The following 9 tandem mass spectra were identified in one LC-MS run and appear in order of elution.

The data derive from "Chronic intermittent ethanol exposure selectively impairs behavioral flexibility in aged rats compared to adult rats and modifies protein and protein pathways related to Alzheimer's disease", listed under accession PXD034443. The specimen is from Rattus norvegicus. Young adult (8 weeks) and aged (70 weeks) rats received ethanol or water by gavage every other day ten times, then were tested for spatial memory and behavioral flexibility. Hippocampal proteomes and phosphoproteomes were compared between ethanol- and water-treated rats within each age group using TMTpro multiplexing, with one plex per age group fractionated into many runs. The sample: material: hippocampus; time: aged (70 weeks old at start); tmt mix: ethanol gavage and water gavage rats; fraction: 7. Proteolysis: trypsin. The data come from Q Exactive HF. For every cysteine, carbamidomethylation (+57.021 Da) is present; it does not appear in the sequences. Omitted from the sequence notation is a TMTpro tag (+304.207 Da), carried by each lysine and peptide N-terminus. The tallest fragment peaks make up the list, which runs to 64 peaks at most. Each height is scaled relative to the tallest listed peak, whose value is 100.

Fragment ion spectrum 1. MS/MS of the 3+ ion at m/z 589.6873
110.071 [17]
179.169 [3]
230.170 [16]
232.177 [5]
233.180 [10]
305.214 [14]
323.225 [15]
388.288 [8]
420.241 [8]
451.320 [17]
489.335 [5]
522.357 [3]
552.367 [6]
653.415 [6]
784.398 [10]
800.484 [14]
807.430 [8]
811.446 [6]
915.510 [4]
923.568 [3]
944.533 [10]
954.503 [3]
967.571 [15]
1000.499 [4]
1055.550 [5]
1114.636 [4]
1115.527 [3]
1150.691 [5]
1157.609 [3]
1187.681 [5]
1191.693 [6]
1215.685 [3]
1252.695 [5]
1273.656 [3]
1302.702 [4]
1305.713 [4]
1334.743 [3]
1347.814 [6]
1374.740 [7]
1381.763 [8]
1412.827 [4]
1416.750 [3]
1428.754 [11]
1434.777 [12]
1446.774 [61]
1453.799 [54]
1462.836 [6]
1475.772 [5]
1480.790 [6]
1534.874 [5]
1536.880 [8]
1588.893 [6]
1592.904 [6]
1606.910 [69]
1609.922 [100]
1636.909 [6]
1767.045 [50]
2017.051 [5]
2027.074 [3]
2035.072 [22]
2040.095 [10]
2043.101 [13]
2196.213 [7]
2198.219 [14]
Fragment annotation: 451.320 -> y1 | 552.367 -> y2 | 653.415 -> y3 | 800.484 -> y4 | 915.510 -> y5 | 1347.814 -> y6 | 420.241 -> b1 | 967.571 -> b3 | 1114.636 -> b4 | 1215.685 -> b5 | 1767.045 -> precursor | 305.214 -> whole tag
Candidates: {"DKDFTTK": "good, 90%"}
Modifications: only the fixed ones
Precursor error: +0.3 ppm
Matched intensity: 19%
Taxon: Rattus norvegicus

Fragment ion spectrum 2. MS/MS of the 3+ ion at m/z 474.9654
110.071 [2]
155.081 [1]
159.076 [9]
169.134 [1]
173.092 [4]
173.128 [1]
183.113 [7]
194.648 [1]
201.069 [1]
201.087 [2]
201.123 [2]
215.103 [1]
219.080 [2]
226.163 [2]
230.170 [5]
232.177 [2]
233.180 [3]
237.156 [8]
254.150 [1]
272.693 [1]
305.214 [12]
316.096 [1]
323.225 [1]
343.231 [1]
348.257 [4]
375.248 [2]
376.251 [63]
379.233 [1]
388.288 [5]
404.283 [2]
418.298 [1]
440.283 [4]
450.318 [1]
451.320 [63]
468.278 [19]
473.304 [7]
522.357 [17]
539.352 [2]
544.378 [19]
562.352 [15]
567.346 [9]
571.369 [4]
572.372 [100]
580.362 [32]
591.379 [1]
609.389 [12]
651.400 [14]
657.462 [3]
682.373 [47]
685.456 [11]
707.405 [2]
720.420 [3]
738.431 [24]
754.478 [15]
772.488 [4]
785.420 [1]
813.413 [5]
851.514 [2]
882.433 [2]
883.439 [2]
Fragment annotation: 451.320 -> y1 | 226.163 -> y1²⁺ | 609.389 -> y3 | 738.431 -> y4 | 851.514 -> y5 | 572.372 -> b3 | 685.456 -> b4 | 591.379 -> y3-H2O | 720.420 -> y4-H2O | 544.378 -> a3 | 657.462 -> a4 | 159.076 -> int(TG) | 305.214 -> whole tag
Candidates: {"GPILETGK": "good, 95%"}
Modifications: only the fixed ones
Precursor error: +0.3 ppm
Matched intensity: 44%
Taxon: Rattus norvegicus

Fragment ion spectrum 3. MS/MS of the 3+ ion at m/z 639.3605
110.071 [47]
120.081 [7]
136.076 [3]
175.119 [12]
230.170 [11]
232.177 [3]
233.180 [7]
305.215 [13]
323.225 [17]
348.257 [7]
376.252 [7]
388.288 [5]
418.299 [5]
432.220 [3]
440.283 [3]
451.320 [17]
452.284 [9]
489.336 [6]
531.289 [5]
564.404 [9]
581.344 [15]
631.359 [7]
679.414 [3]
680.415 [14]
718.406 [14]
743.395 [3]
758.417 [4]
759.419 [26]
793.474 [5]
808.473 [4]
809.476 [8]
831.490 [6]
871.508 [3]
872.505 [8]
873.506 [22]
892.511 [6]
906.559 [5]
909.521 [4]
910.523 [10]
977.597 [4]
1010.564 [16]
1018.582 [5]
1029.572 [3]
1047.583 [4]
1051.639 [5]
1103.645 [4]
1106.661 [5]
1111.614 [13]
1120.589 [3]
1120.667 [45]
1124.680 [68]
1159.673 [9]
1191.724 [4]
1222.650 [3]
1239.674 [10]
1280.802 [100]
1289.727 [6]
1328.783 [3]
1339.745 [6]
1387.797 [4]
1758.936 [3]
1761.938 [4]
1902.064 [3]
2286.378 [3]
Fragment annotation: 175.119 -> y1 | 432.220 -> y3 | 531.289 -> y4 | 758.417 -> y6 | 871.508 -> y7 | 452.284 -> b1 | 679.414 -> b3 | 110.071 -> immonium H | 120.081 -> immonium F | 305.215 -> whole tag
Candidates: {"FQVQTHLQVVQER": "good, 90%"}
Modifications: only the fixed ones
Precursor error: -0.2 ppm
Matched intensity: 15%
Taxon: Rattus norvegicus

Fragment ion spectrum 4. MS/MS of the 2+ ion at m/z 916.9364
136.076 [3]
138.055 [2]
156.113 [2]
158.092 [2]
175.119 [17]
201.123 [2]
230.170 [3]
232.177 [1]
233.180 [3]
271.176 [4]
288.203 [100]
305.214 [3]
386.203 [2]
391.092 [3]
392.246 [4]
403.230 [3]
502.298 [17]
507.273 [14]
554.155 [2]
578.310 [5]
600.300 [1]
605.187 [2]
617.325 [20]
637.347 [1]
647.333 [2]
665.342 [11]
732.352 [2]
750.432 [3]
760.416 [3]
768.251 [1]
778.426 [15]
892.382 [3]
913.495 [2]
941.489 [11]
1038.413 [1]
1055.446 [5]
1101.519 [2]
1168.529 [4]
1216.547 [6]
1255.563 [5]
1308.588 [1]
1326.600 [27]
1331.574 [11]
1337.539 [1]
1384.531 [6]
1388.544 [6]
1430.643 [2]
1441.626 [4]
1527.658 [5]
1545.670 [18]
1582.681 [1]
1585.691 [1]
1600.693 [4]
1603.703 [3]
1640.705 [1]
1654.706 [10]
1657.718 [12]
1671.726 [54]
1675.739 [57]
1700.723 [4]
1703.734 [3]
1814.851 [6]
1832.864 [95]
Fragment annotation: 175.119 -> y1 | 288.203 -> y2 | 403.230 -> y3 | 502.298 -> y4 | 617.325 -> y5 | 732.352 -> y6 | 892.382 -> y7 | 1055.446 -> y8 | 1168.529 -> y9 | 1255.563 -> y10 | 1326.600 -> y11 | 1441.626 -> y12 | 392.246 -> b1 | 507.273 -> b2 | 578.310 -> b3 | 665.342 -> b4 | 778.426 -> b5 | 941.489 -> b6 | 1101.519 -> b7 | 1216.547 -> b8 | 1331.574 -> b9 | 1430.643 -> b10 | 1545.670 -> b11 | 158.092 -> y1-NH3 | 271.176 -> y2-NH3 | 386.203 -> y3-NH3 | 600.300 -> y5-NH3 | 1038.413 -> y8-NH3 | 1308.588 -> y11-H2O | 647.333 -> b4-H2O | 760.416 -> b5-H2O | 1527.658 -> b11-H2O | 637.347 -> a4 | 750.432 -> a5 | 913.495 -> a6 | 1832.864 -> precursor | 201.123 -> int(SL) | 391.092 -> int(CDD) | 554.155 -> int(YCDD) | 136.076 -> immonium Y | 305.214 -> whole tag
Candidates: {"SDASLYCDDVDIR": "firm, 99%"}
Modifications: only the fixed ones
Precursor error: -0.0 ppm
Matched intensity: 71%
Taxon: Rattus norvegicus

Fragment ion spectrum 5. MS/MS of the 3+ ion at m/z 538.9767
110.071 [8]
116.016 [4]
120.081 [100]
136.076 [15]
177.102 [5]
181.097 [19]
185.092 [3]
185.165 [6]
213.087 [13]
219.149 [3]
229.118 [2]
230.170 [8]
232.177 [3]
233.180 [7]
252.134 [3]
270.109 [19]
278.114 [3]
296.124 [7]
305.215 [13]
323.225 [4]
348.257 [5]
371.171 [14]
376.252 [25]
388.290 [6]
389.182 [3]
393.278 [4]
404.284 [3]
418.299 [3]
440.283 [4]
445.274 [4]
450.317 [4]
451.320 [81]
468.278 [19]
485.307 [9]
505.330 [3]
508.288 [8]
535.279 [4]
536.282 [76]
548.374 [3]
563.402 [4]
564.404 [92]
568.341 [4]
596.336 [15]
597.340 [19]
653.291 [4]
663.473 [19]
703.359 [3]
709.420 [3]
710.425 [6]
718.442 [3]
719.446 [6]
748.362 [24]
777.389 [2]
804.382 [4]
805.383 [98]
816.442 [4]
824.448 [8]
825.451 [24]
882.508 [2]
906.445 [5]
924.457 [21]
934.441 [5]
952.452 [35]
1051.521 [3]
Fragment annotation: 451.320 -> y1 | 564.404 -> y2 | 663.473 -> y3 | 376.252 -> b1 | 536.282 -> b2 | 748.362 -> b4 | 805.383 -> b5 | 952.452 -> b6 | 1051.521 -> b7 | 934.441 -> b6-H2O | 348.257 -> a1 | 508.288 -> a2 | 777.389 -> a5 | 924.457 -> a6 | 185.092 -> int(PD-CO) | 213.087 -> int(PD) | 270.109 -> int(PDG) | 120.081 -> immonium F | 305.215 -> whole tag
Candidates: {"ACPDGFVLK": "firm, 99%"}
Modifications: only the fixed ones
Precursor error: -0.8 ppm
Matched intensity: 69%
Taxon: Rattus norvegicus

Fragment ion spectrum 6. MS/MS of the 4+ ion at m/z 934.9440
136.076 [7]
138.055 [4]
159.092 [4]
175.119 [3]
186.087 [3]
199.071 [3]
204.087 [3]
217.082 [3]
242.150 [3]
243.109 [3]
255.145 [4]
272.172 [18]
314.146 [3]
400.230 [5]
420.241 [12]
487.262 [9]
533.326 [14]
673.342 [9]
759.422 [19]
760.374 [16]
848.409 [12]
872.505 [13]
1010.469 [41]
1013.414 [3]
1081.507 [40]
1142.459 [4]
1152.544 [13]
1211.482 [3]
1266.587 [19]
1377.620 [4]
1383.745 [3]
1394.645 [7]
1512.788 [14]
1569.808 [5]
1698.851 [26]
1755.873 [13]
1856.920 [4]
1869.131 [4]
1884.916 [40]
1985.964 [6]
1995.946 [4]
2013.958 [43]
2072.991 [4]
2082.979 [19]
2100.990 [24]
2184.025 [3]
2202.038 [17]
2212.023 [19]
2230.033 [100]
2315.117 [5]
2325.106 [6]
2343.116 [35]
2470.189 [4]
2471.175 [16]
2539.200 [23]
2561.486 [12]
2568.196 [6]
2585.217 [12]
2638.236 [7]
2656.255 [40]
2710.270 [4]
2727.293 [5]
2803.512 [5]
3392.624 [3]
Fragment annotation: 175.119 -> y1 | 272.172 -> y2 | 400.230 -> y3 | 487.262 -> y4 | 673.342 -> y5 | 760.374 -> y6 | 1010.469 -> y8 | 1081.507 -> y9 | 1152.544 -> y10 | 1266.587 -> y11 | 1394.645 -> y12 | 420.241 -> b1 | 533.326 -> b2 | 759.422 -> b4 | 872.505 -> b5 | 1383.745 -> b9 | 1512.788 -> b10 | 1569.808 -> b11 | 1698.851 -> b12 | 1755.873 -> b13 | 1884.916 -> b14 | 2013.958 -> b15 | 2100.990 -> b16 | 2230.033 -> b17 | 2343.116 -> b18 | 2471.175 -> b19 | 2585.217 -> b20 | 2656.255 -> b21 | 2727.293 -> b22 | 255.145 -> y2-NH3 | 1377.620 -> y12-NH3 | 1995.946 -> b15-H2O | 2082.979 -> b16-H2O | 2212.023 -> b17-H2O | 2325.106 -> b18-H2O | 2568.196 -> b20-NH3 | 2638.236 -> b21-H2O | 2710.270 -> b22-NH3 | 1856.920 -> a14 | 1985.964 -> a15 | 2072.991 -> a16 | 2202.038 -> a17 | 2315.117 -> a18 | 186.087 -> int(NA) | 199.071 -> int(ES-H2O) | 217.082 -> int(ES) | 242.150 -> int(LQ) | 243.109 -> int(QN) | 314.146 -> int(QNA) | 136.076 -> immonium Y | 159.092 -> immonium W
Candidates: {"DIPELPEREEGEGEESELQNAAYSSWSQPR": "firm, 99%"}
Modifications: only the fixed ones
Precursor error: +0.2 ppm
Matched intensity: 90%
Taxon: Rattus norvegicus

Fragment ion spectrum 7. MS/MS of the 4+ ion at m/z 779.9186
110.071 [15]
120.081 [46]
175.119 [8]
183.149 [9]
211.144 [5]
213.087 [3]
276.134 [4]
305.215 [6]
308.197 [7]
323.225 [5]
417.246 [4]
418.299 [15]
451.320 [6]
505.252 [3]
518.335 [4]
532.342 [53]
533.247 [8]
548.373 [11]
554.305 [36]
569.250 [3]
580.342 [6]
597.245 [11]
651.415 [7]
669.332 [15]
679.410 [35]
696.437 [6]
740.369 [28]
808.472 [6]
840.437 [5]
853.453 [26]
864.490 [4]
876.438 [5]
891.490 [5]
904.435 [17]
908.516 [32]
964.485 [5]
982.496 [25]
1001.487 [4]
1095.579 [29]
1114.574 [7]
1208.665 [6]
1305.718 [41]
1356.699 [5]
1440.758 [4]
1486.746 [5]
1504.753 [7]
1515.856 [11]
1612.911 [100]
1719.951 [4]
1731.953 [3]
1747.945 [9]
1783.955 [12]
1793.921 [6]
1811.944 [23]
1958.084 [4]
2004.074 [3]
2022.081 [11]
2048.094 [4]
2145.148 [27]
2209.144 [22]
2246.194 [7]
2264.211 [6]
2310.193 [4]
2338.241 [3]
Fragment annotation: 175.119 -> y1 | 417.246 -> y3 | 554.305 -> y4 | 669.332 -> y5 | 740.369 -> y6 | 853.453 -> y7 | 982.496 -> y8 | 1095.579 -> y9 | 1208.665 -> y10 | 1305.718 -> y11 | 1515.856 -> y13 | 1612.911 -> y14 | 2209.144 -> y20 | 2310.193 -> y21 | 418.299 -> b1 | 532.342 -> b2 | 679.410 -> b3 | 908.516 -> b5 | 1504.753 -> b11 | 1811.944 -> b14 | 2022.081 -> b16 | 2264.211 -> b18 | 964.485 -> y8-H2O | 1731.953 -> y15-H2O | 2048.094 -> y19-CH4SO | 2145.148 -> y20-CH4SO | 891.490 -> b5-NH3 | 1440.758 -> b11-CH4SO | 1486.746 -> b11-H2O | 1747.945 -> b14-CH4SO | 1793.921 -> b14-H2O | 1958.084 -> b16-CH4SO | 2004.074 -> b16-H2O | 2246.194 -> b18-H2O | 651.415 -> a3 | 1783.955 -> a14 | 183.149 -> int(PI-CO) | 211.144 -> int(PI) | 276.134 -> int(FQ) | 308.197 -> int(PPI) | 518.335 -> int(PPIPI) | 597.245 -> int(PGM[Oxidation]ASH) | 110.071 -> immonium H | 120.081 -> immonium F | 305.215 -> whole tag
Candidates: {"LNFQTPGM[Oxidation]ASHPPIPILELADHIER": "firm, 98%"}
Modifications: oxidation on M8
Precursor error: +0.1 ppm
Matched intensity: 87%
Taxon: Rattus norvegicus

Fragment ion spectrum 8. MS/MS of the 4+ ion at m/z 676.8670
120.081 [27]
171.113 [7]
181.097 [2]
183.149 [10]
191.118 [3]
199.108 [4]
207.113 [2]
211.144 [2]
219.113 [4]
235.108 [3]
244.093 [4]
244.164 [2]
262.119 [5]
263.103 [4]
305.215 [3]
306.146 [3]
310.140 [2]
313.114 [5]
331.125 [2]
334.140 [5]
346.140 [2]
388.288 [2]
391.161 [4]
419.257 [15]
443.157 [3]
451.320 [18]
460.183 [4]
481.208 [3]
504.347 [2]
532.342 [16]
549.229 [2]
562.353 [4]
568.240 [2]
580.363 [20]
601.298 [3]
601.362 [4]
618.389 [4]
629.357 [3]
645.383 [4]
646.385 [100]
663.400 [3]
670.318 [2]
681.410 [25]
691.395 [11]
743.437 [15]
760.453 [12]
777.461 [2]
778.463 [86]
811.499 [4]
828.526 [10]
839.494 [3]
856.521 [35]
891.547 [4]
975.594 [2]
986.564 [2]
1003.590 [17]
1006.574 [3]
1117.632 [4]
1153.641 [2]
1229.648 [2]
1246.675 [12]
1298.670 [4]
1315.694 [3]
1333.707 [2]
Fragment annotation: 451.320 -> y1 | 580.363 -> y2 | 681.410 -> y3 | 778.463 -> y4 | 891.547 -> y5 | 1006.574 -> y6 | 1153.641 -> y7 | 419.257 -> b1 | 532.342 -> b2 | 646.385 -> b3 | 743.437 -> b4 | 856.521 -> b5 | 1003.590 -> b6 | 1117.632 -> b7 | 1246.675 -> b8 | 1333.707 -> b9 | 562.353 -> y2-H2O | 663.400 -> y3-H2O | 760.453 -> y4-H2O | 629.357 -> b3-NH3 | 839.494 -> b5-NH3 | 986.564 -> b6-NH3 | 1229.648 -> b8-NH3 | 1315.694 -> b9-H2O | 504.347 -> a2 | 618.389 -> a3 | 828.526 -> a5 | 975.594 -> a6 | 171.113 -> int(PT-CO) | 181.097 -> int(PT-H2O) | 183.149 -> int(PI-CO) | 191.118 -> int(FA-CO) | 199.108 -> int(PT) | 207.113 -> int(SF-CO) | 211.144 -> int(PI) | 219.113 -> int(FA) | 235.108 -> int(SF) | 244.093 -> int(NE) | 262.119 -> int(FN) | 263.103 -> int(FD) | 306.146 -> int(SFA) | 313.114 -> int(NES-H2O) | 331.125 -> int(NES) | 334.140 -> int(AFD) | 391.161 -> int(FNE) | 481.208 -> int(FAFD) | 601.298 -> int(PIFNE) | 120.081 -> immonium F | 305.215 -> whole tag
Candidates: {"NLNPIFNESFAFDIPTEK": "firm, 99%"}
Modifications: only the fixed ones
Precursor error: -0.6 ppm
Matched intensity: 91%
Taxon: Rattus norvegicus

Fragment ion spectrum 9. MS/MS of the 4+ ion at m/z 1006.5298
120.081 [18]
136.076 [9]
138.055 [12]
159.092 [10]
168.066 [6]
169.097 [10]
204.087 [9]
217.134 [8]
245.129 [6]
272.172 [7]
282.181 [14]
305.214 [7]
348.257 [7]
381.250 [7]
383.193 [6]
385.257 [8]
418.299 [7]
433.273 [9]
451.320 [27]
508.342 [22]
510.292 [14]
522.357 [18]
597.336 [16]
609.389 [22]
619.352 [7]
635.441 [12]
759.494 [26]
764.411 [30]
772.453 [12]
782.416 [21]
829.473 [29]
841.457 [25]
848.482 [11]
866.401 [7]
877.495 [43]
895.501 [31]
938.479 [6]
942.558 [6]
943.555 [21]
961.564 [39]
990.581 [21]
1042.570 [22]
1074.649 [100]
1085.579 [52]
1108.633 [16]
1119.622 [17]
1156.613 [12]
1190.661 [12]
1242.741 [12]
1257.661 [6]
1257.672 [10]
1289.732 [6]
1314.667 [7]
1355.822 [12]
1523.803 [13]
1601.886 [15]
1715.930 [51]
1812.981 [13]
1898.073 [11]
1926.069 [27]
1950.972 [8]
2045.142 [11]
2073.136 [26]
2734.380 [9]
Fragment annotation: 272.172 -> y2 | 385.257 -> y3 | 597.336 -> y5 | 841.457 -> y7 | 1085.579 -> y9 | 1523.803 -> y14 | 1950.972 -> y19 | 418.299 -> b1 | 759.494 -> b4 | 1108.633 -> b7 | 1601.886 -> b12 | 1715.930 -> b13 | 1812.981 -> b14 | 1926.069 -> b15 | 2073.136 -> b16 | 1898.073 -> a15 | 2045.142 -> a16 | 282.181 -> int(PAL) | 120.081 -> immonium F | 305.214 -> whole tag
Candidates: {"ILLDPDHPPALDNPLFPGEGSPNGGLPFPFPDIPR": "good, 90%"}
Modifications: only the fixed ones
Precursor error: -0.0 ppm
Matched intensity: 34%
Taxon: Rattus norvegicus